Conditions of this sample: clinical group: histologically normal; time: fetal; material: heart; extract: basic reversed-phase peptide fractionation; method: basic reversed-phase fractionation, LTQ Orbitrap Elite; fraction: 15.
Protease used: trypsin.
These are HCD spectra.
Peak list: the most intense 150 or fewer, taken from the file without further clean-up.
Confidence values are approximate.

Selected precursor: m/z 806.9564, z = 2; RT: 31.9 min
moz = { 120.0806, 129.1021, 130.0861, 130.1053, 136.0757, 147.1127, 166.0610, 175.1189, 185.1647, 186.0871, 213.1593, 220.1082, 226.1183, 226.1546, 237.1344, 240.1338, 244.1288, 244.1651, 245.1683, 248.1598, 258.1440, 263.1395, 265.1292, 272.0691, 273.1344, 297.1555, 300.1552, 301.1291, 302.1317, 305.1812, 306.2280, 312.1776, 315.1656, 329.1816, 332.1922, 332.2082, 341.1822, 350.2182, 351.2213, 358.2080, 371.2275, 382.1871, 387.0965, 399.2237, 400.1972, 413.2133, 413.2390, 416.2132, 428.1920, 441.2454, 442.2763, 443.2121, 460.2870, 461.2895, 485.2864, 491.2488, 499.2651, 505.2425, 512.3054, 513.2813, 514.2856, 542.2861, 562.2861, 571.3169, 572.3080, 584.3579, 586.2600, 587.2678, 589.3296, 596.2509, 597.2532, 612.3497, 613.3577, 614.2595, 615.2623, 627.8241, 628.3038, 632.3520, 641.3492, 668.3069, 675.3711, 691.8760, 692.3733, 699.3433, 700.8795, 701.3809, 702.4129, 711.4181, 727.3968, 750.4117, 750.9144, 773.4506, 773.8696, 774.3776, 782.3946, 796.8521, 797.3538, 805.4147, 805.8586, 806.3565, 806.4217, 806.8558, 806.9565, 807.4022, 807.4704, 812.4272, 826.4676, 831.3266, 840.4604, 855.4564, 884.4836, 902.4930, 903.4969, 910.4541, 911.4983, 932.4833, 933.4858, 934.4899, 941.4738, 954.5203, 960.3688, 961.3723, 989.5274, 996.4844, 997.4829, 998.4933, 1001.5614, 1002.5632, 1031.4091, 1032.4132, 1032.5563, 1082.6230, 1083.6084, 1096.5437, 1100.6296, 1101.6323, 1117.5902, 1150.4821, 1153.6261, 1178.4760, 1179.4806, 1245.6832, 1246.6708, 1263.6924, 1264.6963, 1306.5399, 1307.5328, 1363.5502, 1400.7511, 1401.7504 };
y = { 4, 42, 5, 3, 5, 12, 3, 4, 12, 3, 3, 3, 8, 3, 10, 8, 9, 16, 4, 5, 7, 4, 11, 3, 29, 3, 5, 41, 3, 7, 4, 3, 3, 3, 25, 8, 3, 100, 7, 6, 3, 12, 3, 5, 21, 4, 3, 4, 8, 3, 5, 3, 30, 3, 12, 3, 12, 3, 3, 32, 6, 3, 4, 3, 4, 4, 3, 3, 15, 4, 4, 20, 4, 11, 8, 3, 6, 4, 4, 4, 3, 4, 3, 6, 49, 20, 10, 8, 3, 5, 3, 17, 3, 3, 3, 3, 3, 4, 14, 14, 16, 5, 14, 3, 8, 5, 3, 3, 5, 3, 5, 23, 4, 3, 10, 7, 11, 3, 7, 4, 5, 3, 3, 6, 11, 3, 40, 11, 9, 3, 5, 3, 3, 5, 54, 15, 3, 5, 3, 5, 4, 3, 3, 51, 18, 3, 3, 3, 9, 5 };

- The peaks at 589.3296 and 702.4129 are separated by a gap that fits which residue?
  The difference is 113.0833, which corresponds to leucine or isoleucine (L/I), residue mass 113.0841.

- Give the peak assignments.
  147.1127	y1 +K
332.1922	y3 +GQ
460.2870	y4 +K
589.3296	y5 +E
702.4129	y6 +L
773.4506	y7 +A
902.4930	y8 +E
1001.5614	y9 +V
1100.6296	y10 +V
1263.6924	y11 +Y
632.3520	y11^2
1400.7511	y12 +H
700.8795	y12^2
750.4117	y13^2 +V
213.1593	b2 +IV
350.2182	b3 +H
513.2813	b4 +Y
612.3497	b5 +V
711.4181	b6 +V
840.4604	b7 +E
911.4983	b8 +A
1153.6261	b10 +LE
129.1021	y1-H2O
130.0861	y1-NH3
258.1440	y2-NH3
315.1656	y3-NH3
442.2763	y4-H2O
571.3169	y5-H2O
572.3080	y5-NH3
884.4836	y8-H2O
1082.6230	y10-H2O
1083.6084	y10-NH3
1245.6832	y11-H2O
1246.6708	y11-NH3
691.8760	y12-H2O^2
332.2082	b3-H2O
185.1647	a2
485.2864	a4
584.3579	a5
806.9565	parent^2
186.0871	int. GQ
237.1344	int. VH
263.1395	int. YV
273.1344	int. HY-CO
300.1552	int. VEA
301.1291	int. HY
371.2275	int. LEK
399.2237	int. VVEA
400.1972	int. VHY
413.2390	int. VEAL
443.2121	int. EALE
491.2488	int. YVVE
499.2651	int. VHYV
136.0757	immonium Y
130.1053	y1-H2O isotope
302.1317	int. HY isotope
351.2213	b3 isotope
461.2895	y4 isotope
514.2856	b4 isotope
613.3577	b5 isotope
692.3733	y12-H2O^2 isotope
701.3809	y12^2 isotope
750.9144	y13^2 isotope
903.4969	y8 isotope
1002.5632	y9 isotope
1101.6323	y10 isotope
1264.6963	y11 isotope
1401.7504	y12 isotope

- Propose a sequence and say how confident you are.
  {"IVHYVVEALEKGQK": "almost certain, 99%"}

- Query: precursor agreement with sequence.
  Error -0.1 ppm vs. calculated m/z 806.9565.

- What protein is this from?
  Titin (TTN, Q8WZ42), residues 27333 to 27346.